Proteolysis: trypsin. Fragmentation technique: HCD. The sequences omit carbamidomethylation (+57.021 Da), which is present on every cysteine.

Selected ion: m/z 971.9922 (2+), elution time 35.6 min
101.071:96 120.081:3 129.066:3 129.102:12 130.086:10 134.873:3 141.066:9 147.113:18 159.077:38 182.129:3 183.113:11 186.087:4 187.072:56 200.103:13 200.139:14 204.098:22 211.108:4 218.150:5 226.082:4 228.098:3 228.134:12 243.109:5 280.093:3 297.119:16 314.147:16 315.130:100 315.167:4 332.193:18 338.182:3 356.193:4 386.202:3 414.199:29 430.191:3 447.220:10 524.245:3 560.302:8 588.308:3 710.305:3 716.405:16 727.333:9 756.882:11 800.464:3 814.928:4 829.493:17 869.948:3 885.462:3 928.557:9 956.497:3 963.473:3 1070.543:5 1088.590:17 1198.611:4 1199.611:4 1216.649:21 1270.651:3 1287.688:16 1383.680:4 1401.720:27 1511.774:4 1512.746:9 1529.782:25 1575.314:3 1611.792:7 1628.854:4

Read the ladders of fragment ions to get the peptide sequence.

Neutral mass 1941.970 Da (precursor m/z 971.9922, 2+).

From a start of water plus a proton (19.018), the y ions read from the C-terminal end:
y1 147.113: +128.095 = K
y2 218.150: +71.037 = A
y3 332.193: +114.043 = N
y4 447.220: +115.027 = D
y5 560.302: +113.082 = L/I
y6 716.405: +156.103 = R
y7 829.493: +113.088 = L/I
y8 928.557: +99.064 = V
y9 1088.590: +160.033 = C(+57.02)
y10 1216.649: +128.059 = Q
y11 1287.688: +71.039 = A
y12 1401.720: +114.032 = N
y13 1529.782: +128.062 = Q
y14 1628.854: +99.072 = V
What is left from the last y ion to MH+: 314.12 = tentatively Q + W, order unknown

b ladder (N-terminus first), start = proton (1.007):
b 187.072: +186.065 = tentatively W, or A + D, or E + G, order unknown
b 315.130: +128.058 = Q
b 414.199: +99.069 = V
b 727.333: +313.134 = a gap (residues unknown)
b 1383.680: +656.347 = a gap (residues unknown)
b 1611.792: +228.112 = tentatively D + L/I, or E + V, or M + P, order unknown
How far from the last b ion to MH+ minus water? 313.17 = a gap (residues unknown)

Reading, N- to C-terminus: [gap 186.065]QVQNAQCVLRLDNAK (unresolved stretches are given as masses). Any L could be I.

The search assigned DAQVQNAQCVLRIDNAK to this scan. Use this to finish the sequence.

Gap 186.065 -> DA (186.064)
The whole peptide comes to 1941.969 Da, against 1941.970 measured.

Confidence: very high
Labelled peaks:
m/z 101.071: Imm-Q
m/z 129.102: y(1)-H2O
m/z 130.086: y(1)-NH3
m/z 147.113: y(1)
m/z 159.077: a(2)
m/z 186.087: NA internal
m/z 187.072: b(2)
m/z 200.103: AQ internal
m/z 200.139: y(2)-H2O
m/z 218.150: y(2)
m/z 228.134: QV internal
m/z 243.109: QN internal
m/z 297.119: b(3)-H2O
m/z 314.147: QNA internal
m/z 315.130: b(3)
m/z 315.167: y(3)-NH3
m/z 332.193: y(3)
m/z 356.193: QVQ internal
m/z 386.202: a(4)
m/z 414.199: b(4)
m/z 430.191: y(4)-NH3
m/z 447.220: y(4)
m/z 524.245: b(5)-H2O
m/z 560.302: y(5)
m/z 710.305: b(7)-NH3
m/z 716.405: y(6)
m/z 727.333: b(7)
m/z 756.882: y(13)-NH3^2
m/z 814.928: y(14)^2
m/z 829.493: y(7)
m/z 869.948: y(15)-H2O^2
m/z 928.557: y(8)
m/z 963.473: p-NH3^2
m/z 1088.590: y(9)
m/z 1199.611: y(10)-NH3
m/z 1216.649: y(10)
m/z 1270.651: y(11)-NH3
m/z 1287.688: y(11)
m/z 1383.680: b(12)
m/z 1401.720: y(12)
m/z 1511.774: y(13)-H2O
m/z 1512.746: y(13)-NH3
m/z 1529.782: y(13)
m/z 1611.792: b(14)
m/z 1628.854: y(14)